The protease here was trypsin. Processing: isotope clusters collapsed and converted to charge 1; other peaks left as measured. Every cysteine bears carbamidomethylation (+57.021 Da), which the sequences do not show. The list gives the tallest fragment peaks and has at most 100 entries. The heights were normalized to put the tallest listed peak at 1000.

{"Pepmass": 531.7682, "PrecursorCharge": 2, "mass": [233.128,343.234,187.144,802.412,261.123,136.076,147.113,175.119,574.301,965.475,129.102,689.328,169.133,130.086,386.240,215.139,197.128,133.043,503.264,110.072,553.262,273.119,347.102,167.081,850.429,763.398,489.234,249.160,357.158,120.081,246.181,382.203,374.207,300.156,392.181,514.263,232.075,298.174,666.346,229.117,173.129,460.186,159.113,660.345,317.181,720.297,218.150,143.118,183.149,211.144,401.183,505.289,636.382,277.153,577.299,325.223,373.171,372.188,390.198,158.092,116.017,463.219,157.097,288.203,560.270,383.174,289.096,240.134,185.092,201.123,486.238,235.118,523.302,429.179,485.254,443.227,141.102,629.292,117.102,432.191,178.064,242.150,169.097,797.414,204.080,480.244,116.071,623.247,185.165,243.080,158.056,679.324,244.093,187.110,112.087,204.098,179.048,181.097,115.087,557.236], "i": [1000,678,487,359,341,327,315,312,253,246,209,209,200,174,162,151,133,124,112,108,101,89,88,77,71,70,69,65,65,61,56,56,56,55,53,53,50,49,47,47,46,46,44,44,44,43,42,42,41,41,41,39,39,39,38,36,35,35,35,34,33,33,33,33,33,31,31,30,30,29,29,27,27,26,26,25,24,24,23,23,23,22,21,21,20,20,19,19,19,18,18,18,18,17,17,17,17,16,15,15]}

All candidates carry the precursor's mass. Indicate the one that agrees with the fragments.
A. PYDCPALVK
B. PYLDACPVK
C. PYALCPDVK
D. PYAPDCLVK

Answer: B

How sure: 99%
Ions assigned: 147.11 (y1) | 246.18 (y2) | 343.23 (y3) | 503.26 (y4) | 574.30 (y5) | 689.33 (y6) | 802.41 (y7) | 965.48 (y8) | 261.12 (b2) | 374.21 (b3) | 489.23 (b4) | 560.27 (b5) | 720.30 (b6) | 129.10 (y1-H2O) | 130.09 (y1-NH3) | 325.22 (y3-H2O) | 485.25 (y4-H2O) | 486.24 (y4-NH3) | 233.13 (a2) | 169.13 (int. PV-CO) | 197.13 (int. PV) | 201.12 (int. LD-CO) | 204.08 (int. AC-CO) | 229.12 (int. LD) | 232.08 (int. AC) | 249.16 (int. YL-CO) | 277.15 (int. YL) | 300.16 (int. LDA) | 347.10 (int. DAC) | 357.16 (int. CPV) | 392.18 (int. YLD) | 460.19 (int. LDAC) | 463.22 (int. YLDA) | 133.04 (imm(C(cam))) | 136.08 (imm(Y))